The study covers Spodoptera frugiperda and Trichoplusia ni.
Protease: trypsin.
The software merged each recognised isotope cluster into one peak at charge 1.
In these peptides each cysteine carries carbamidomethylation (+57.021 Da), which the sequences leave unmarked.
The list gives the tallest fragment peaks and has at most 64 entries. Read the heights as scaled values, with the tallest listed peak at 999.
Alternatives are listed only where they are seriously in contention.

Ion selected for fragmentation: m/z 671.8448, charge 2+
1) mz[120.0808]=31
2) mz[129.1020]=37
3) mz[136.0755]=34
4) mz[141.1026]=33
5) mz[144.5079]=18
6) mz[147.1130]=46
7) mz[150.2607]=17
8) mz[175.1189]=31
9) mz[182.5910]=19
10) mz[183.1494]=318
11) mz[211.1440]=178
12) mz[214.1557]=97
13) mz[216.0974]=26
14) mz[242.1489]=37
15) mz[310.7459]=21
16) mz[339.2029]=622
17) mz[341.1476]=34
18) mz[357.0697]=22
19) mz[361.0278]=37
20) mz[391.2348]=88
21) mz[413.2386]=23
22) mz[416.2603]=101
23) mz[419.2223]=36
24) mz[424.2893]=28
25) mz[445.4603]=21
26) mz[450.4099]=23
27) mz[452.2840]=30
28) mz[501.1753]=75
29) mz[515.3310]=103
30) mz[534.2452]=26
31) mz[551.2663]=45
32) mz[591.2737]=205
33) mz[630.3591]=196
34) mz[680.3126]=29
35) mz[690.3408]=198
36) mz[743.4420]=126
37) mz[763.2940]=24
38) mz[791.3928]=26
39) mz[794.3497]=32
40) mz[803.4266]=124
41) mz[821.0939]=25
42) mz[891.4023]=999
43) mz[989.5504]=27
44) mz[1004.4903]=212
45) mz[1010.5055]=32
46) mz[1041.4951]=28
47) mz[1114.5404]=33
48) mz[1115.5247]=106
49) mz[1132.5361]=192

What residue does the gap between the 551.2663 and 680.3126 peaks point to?
The distance between the peaks is 129.0463, which fits the residue mass of glutamate (E), 129.0426.

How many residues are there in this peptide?
Residue count: 11.

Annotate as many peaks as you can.
147.1130 y1; 391.2348 y3; 551.2663 y4; 680.3126 y5; 794.3497 y6; 891.4023 y7; 1004.4903 y8; 1132.5361 y9; 211.1440 b2; 339.2029 b3; 452.2840 b4; 129.1020 y1-H2O; 1114.5404 y9-H2O; 1115.5247 y9-NH3; 183.1494 a2; 424.2893 a4; 214.1557 IQ-CO internal; 242.1489 IQ internal; 341.1476 PNE internal; 501.1753 PNEC internal; 120.0808 F immonium

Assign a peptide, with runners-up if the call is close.
PIQIPNECPFK, firm